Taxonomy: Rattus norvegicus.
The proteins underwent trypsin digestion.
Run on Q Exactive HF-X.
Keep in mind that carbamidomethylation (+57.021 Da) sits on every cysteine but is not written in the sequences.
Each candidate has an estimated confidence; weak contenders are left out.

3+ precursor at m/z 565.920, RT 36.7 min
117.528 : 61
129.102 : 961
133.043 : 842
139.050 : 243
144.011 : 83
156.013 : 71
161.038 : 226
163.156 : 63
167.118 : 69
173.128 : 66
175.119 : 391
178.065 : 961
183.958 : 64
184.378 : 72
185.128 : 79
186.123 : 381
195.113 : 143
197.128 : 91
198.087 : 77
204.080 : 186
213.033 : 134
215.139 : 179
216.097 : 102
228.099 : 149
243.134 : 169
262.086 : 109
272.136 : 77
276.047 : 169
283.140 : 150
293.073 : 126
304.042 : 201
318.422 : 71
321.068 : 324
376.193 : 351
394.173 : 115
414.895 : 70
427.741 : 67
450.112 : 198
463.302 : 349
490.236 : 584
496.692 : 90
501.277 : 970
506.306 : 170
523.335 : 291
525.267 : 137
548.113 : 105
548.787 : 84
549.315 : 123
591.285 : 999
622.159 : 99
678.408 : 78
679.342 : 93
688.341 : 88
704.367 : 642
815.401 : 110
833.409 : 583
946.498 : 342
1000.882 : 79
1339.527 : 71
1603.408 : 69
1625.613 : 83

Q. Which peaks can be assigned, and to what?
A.
mz,ion
175.12,y1
376.19,y3
490.24,y4
591.29,y5
704.37,y6
833.41,y7
946.50,y8
688.34,y12²⁺
321.07,b2
450.11,b3
622.16,b5
496.69,b8²⁺
272.14,y2-NH3
815.40,y7-H2O
679.34,y12-H2O²⁺
133.04,a1
293.07,a2
186.12,internal-GK
197.13,internal-LT-H2O
198.09,internal-TN-H2O
215.14,internal-LT
216.10,internal-TN
243.13,internal-LE

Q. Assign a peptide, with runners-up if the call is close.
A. CCEDGKLELTNSNR, 99%